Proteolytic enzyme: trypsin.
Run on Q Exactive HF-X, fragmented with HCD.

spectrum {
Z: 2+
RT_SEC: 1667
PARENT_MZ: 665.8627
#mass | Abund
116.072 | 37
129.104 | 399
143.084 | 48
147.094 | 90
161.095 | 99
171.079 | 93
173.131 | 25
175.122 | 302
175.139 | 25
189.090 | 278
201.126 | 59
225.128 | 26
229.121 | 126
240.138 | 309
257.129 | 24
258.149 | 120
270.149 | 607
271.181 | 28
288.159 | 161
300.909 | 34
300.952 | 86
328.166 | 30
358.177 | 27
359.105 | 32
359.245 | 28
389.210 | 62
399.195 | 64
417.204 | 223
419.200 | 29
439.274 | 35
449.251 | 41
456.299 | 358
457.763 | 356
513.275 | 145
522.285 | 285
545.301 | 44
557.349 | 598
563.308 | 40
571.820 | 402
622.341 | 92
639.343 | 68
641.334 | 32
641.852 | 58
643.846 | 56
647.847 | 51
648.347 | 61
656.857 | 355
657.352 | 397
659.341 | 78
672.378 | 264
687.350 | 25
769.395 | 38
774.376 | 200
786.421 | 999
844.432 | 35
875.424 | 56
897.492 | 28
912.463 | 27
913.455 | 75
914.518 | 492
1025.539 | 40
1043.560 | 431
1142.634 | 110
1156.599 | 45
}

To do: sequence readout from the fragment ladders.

Precursor record: m/z 665.8627 | charge 2+ | neutral mass 1329.711 Da.

y ions: C-terminus first, starting mass water plus a proton (19.018):
y1 175.122: +156.104 = R
y3 359.245: +184.123 = tentatively A + L/I, order unknown
y4 456.299: +97.054 = P
y5 557.349: +101.050 = T
y6 672.378: +115.029 = D
y7 786.421: +114.043 = N
y8 914.518: +128.097 = K
y9 1043.560: +129.042 = E
y10 1142.634: +99.074 = V
How far from the last y ion to MH+? 188.08 = tentatively S + T, order unknown

b series | from N-terminus | start H+ (1.007):
b2 189.090: +188.083 = tentatively S + T, order unknown
b3 288.159: +99.069 = V
b4 417.204: +129.045 = E
b5 545.301: +128.097 = K
b6 659.341: +114.040 = N
b7 774.376: +115.035 = D
b8 875.424: +101.048 = T
b(n) 1156.599: +281.175 = an unassigned stretch
From the last b ion to the whole peptide (MH+ - H2O): 156.11 = R

So far the sequence reads <gap 188.083>VEKNDTP<gap 184.123>R, with masses in place of the unread parts.

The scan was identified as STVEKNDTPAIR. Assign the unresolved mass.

188.083 = ST (calculated 188.080)
184.123 = AI (calculated 184.121)
Peptide mass: 1329.689 Da (calculated).

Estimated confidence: 99%
Fragment ions: y1 at 175.122, y3 at 359.245, y4 at 456.299, y5 at 557.349, y6 at 672.378, y7 at 786.421, y8 at 914.518, y8++ at 457.763, y9 at 1043.560, y9++ at 522.285, y10 at 1142.634, y10++ at 571.820, y11++ at 622.341, b2 at 189.090, b3 at 288.159, b4 at 417.204, b5 at 545.301, b6 at 659.341, b7 at 774.376, b8 at 875.424, b11 at 1156.599, y2-NH3 at 271.181, y4-NH3 at 439.274, y7-NH3 at 769.395, y8-NH3 at 897.492, y8-NH3++ at 449.251, y9-H2O++ at 513.275, y10-NH3++ at 563.308, b2-H2O at 171.079, b3-H2O at 270.149, b4-H2O at 399.195, b6-H2O at 641.334, a2 at 161.095, a4 at 389.210, p-H2O++ at 656.857, p-NH3++ at 657.352, internal-TV-CO at 173.131, internal-TV at 201.126, internal-VE at 229.121, internal-EK-H2O at 240.138, internal-EK at 258.149, internal-KND at 358.177